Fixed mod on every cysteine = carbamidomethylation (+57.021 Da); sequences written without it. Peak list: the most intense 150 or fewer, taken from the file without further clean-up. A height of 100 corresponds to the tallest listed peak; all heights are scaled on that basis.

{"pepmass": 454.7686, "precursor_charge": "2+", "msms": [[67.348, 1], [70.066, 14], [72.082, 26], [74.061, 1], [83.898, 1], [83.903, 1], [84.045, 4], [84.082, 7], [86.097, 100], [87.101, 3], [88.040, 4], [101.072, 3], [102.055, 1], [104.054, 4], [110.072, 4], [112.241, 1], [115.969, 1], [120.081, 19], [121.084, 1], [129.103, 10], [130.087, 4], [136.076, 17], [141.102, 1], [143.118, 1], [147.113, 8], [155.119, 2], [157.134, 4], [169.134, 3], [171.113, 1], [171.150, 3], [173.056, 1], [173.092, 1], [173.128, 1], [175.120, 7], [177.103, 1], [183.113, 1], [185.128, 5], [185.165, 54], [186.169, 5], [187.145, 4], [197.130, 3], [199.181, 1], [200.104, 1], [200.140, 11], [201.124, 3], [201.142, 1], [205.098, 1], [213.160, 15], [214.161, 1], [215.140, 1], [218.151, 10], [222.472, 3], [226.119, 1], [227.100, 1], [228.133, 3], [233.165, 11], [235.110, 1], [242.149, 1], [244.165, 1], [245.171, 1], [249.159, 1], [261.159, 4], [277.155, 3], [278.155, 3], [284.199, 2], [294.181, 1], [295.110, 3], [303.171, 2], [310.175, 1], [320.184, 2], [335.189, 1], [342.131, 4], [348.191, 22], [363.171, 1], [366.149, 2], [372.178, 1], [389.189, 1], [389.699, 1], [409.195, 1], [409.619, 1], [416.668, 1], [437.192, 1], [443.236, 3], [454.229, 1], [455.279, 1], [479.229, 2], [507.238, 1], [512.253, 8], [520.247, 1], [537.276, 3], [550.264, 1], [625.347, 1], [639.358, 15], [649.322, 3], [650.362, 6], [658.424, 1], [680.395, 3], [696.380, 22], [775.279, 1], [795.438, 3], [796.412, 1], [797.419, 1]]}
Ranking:
- LVALYMAK (confidence 99%)
Theoretical neutral mass: 907.5201 Da | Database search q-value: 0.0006 | From protein: PCI domain-containing protein (SMACR_02340, A0A8S8ZYV4) | Taxon: Sordaria macrospora | Neutral mass: 907.523 Da | Residues whose order the peaks leave open: Y5-M6
Annotated peaks:
y1 +K 147.113
y2 +A 218.151
y4 +YM 512.253
y5 +L 625.347
y6 +A 696.380
y7 +V 795.438
b2 +LV 213.160
b3 +A 284.199
y1-H2O 129.103
y1-NH3 130.087
y2-H2O 200.140
y2-NH3 201.124
a2 185.165
internal-VA-CO 143.118
internal-AL-CO 157.134
internal-VA 171.113
internal-AL 185.128
internal-LY-CO 249.159
internal-LY 277.155
internal-YM 295.110
internal-ALY 348.191
internal-YMA 366.149
immonium V 72.082
immonium K-NH3 84.082
immonium L/I 86.097
immonium M 104.054
immonium Y 136.076
immonium L/I 13C 87.101
a2 13C 186.169
y2-H2O 13C 201.142
b2 13C 214.161

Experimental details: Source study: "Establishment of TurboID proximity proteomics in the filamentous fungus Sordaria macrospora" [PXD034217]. The sample was obtained from Sordaria macrospora. The sample: material: mycelium; medium: Sordaria Westergaard's medium with 50 nM biotin and 40 mg/L arginine; time: 4 days growth; treatment: biotin boost 10 µM, 30 min; extract: biotin affinity purification (Strep-Tactin). The protein sample was treated with trypsin for digestion. Recorded on Q Exactive HF. Where isotope peaks gave a fragment's charge, it was converted to its singly charged m/z.